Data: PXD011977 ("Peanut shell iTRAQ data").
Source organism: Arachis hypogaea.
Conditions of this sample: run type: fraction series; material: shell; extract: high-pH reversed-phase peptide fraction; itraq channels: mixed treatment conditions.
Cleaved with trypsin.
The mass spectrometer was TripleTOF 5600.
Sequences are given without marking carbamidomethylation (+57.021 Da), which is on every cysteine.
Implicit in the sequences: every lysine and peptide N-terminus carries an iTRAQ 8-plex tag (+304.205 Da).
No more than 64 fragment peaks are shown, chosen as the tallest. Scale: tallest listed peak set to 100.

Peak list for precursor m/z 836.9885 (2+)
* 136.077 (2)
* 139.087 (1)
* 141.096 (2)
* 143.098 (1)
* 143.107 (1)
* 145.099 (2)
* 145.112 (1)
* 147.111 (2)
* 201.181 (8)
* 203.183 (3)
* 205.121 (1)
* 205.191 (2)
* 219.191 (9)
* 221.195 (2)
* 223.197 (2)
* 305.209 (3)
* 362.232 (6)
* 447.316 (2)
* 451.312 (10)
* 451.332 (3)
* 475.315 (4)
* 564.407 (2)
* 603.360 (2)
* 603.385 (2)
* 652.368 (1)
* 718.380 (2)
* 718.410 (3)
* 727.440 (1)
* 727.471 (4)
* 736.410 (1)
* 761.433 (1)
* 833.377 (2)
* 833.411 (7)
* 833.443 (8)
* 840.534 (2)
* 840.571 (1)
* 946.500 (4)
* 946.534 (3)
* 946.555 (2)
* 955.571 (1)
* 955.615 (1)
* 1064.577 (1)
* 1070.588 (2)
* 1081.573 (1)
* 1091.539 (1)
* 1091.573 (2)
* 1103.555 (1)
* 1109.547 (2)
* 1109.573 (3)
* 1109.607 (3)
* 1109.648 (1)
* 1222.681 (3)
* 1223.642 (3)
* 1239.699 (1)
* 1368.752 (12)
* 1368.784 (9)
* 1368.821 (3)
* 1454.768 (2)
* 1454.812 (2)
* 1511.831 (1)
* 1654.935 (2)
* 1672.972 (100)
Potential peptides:
1. GLQDDIYIK (99%)
Mods: only the fixed ones; Chemical formula: C62[13C]14H125N17[15N]2O22; Monoisotopic mass: 1671.9657 Da; Precursor error: -1.9 ppm; Bonds covered: 8 of 8; From protein: alpha-glucosidase (Ahy_B04g069934, A0A444ZE12); Position in protein: 406-414; Taxon: Arachis hypogaea; Residues whose order the peaks leave open: none
Peaks accounted for:
451.312  y1
564.407  y2
727.471  y3
840.534  y4
955.571  y5
1070.588  y6
362.232  b1
475.315  b2
603.385  b3
718.410  b4
833.443  b5
946.500  b6
1109.573  b7
1222.681  b8
1091.573  b7-18
447.316  a2
1081.573  a7
1672.972  precursor
136.077  Y immonium
305.209  whole tag